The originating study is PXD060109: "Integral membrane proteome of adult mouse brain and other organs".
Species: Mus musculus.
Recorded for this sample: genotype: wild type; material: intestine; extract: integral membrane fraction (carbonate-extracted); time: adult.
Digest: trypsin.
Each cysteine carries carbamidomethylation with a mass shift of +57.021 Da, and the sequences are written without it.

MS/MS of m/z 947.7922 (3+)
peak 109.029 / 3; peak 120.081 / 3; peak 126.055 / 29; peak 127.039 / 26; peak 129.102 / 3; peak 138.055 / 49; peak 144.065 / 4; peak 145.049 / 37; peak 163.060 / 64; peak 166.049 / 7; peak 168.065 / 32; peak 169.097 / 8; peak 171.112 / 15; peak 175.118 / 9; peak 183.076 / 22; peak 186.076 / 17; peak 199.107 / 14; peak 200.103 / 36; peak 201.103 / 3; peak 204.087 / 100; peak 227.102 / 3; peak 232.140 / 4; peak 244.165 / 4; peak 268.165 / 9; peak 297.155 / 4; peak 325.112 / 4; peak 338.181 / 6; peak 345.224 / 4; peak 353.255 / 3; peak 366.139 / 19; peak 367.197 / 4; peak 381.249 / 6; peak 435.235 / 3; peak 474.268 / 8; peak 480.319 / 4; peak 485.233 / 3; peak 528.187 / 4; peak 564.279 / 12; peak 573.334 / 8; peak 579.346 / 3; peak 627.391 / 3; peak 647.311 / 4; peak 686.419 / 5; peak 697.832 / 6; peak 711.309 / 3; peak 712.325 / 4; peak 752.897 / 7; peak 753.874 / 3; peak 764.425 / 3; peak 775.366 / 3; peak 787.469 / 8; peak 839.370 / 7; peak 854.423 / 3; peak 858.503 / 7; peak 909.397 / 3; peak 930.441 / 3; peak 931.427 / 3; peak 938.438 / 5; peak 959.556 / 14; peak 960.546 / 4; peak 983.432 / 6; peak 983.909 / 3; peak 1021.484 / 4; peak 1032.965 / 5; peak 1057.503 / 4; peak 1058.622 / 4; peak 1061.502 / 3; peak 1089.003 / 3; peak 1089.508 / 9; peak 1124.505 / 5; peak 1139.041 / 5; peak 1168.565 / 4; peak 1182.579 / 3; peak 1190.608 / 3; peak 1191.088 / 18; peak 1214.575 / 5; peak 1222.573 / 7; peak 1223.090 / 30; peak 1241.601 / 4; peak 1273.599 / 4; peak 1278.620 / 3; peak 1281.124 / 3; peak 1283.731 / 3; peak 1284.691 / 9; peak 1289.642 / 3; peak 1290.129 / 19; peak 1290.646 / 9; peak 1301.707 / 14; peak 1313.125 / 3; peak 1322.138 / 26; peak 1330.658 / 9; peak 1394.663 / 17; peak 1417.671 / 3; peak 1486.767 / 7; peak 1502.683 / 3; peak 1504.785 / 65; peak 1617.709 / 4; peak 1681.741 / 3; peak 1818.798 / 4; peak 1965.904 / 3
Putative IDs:
  AQPTPAVLVFHNGQEQGEVQM(ox)PEYR (90%)
Monoisotopic mass: 2840.3552 Da
Precursor error: -0.1 ppm
Explained intensity: 13%
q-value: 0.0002
Source protein: Butyrophilin-like protein 1 (Btnl1, Q7TST0)
Neutral mass: 2840.355 Da
Order not fixed by the main ion series: A1-Q2, T4-V7, L8-F10, H11-Q16, G17-E18, P22-E23
Ions assigned: imm(F) = 120.081, y_1+ = 175.118, b_2-NH3+ = 183.076, b_2+ = 200.103, b_2+ isotope = 201.103, b_3+ = 297.155, y_2+ = 338.181, y_4+ = 564.279, y_5-CH4SO+ = 647.311, y_5+ = 711.309, y_6+ = 839.370, y_15++ = 909.397, y_7+ = 938.438, y_18++ = 1089.003, y_9+ = 1124.505, y_23-NH3++ = 1313.125, y_13-CH4SO+ = 1502.683